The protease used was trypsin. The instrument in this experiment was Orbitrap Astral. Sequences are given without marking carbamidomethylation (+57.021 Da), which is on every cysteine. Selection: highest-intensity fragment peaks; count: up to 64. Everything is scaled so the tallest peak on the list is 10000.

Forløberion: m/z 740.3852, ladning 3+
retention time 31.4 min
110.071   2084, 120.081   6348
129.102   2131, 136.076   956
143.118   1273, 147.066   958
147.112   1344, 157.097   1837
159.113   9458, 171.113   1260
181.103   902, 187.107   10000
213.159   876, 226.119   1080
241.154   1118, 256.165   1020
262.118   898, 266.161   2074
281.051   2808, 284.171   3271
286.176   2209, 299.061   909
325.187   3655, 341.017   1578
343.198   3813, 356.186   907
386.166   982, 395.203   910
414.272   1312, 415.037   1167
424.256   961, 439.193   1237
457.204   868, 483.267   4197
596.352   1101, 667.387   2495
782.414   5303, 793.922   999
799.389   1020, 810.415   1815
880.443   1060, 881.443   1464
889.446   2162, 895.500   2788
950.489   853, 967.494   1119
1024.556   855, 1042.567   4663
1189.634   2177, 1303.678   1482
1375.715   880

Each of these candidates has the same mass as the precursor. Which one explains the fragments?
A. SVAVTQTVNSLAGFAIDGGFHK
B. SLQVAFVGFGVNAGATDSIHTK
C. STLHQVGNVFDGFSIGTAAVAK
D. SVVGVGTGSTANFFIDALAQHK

The answer is D. The b and y ion matches total 5 for A, 1 for B, 2 for C and 16 for D.

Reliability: 99%
Ions assigned: Imm-H (110.071); Imm-F (120.081); y1-H2O (129.102); y1 (147.112); int VG (157.097); a2 (159.113); b2 (187.107); int VVG (256.165); int NF (262.118); y2-H2O (266.161); y2 (284.171); b3 (286.176); b4-H2O (325.187); b4 (343.198); y3-NH3 (395.203); b5-H2O (424.256); y4 (483.267); y5 (596.352); y6 (667.387); y7 (782.414); y15 2+ (810.415); y17-H2O 2+ (880.443); y17 2+ (889.446); y8 (895.500); y19 2+ (967.494); y9-H2O (1024.556); y9 (1042.567); y10 (1189.634); y11 (1303.678)